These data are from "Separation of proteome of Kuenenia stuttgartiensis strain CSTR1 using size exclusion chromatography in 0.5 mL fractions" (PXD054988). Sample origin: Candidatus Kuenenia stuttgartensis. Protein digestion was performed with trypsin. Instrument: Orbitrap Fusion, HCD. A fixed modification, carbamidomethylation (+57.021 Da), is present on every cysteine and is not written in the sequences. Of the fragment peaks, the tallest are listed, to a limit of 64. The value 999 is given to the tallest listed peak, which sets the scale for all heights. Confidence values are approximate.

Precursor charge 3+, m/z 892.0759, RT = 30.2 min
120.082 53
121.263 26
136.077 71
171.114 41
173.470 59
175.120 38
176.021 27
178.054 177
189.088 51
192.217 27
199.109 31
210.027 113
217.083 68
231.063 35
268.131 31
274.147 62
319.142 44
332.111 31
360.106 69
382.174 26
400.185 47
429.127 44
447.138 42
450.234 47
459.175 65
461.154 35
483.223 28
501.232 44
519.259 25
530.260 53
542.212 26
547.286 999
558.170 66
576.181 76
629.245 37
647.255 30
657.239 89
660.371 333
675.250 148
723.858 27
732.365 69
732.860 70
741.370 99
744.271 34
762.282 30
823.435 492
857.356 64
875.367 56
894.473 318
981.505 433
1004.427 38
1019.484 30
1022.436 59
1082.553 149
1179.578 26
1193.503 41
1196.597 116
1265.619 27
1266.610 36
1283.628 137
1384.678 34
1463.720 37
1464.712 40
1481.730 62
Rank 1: DTN[Deamidated]DEVSLFGNPTSNTSAYLPSSTR
Estimated confidence: 99%
Mods: deamidation on N3
Calculated monoisotopic mass: 2673.2042 Da
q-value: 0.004
Taxon: Kuenenia stuttgartiensis
Residues the ladder does not order: D1-T2, G10-N11, S22-T24
Identified fragments: {"y5+": 547.286, "y7+": 823.435, "y9+": 981.505, "y6+": 660.371, "y8+": 894.473, "y10+": 1082.553, "b6+": 675.250, "y12+": 1283.628, "y11+": 1196.597, "y14++": 741.370, "b6-H2O+": 657.239, "b5+": 576.181, "Imm-Y": 136.077, "y14-NH3++": 732.860, "internal-N[Deamidated]DE": 360.106, "y14-H2O++": 732.365, "b2+": 217.083, "b5-H2O+": 558.170, "internal-N[Deamidated]DEV": 459.175, "b8-H2O+": 857.356, "y5++": 274.147, "y14+": 1481.730, "b9+": 1022.436, "b8+": 875.367, "y5-NH3+": 530.260, "Imm-F": 120.082, "a2+": 189.088, "internal-NPTS": 400.185, "y4+": 450.234, "internal-PTSNT": 501.232, "internal-FGN": 319.142, "b4-H2O+": 429.127, "b4+": 447.138, "internal-PT-CO": 171.114, "b11+": 1193.503, "y14-NH3+": 1464.712, "y1+": 175.120, "b9-H2O+": 1004.427, "y14-H2O+": 1463.720, "y12-NH3+": 1266.610, "internal-TN[Deamidated]DE": 461.154, "internal-N[Deamidated]D": 231.063, "y13+": 1384.678, "b7-H2O+": 744.271, "internal-PT": 199.109, "b3+": 332.111, "a6+": 647.255, "b7+": 762.282, "y12-H2O+": 1265.619, "y11-NH3+": 1179.578}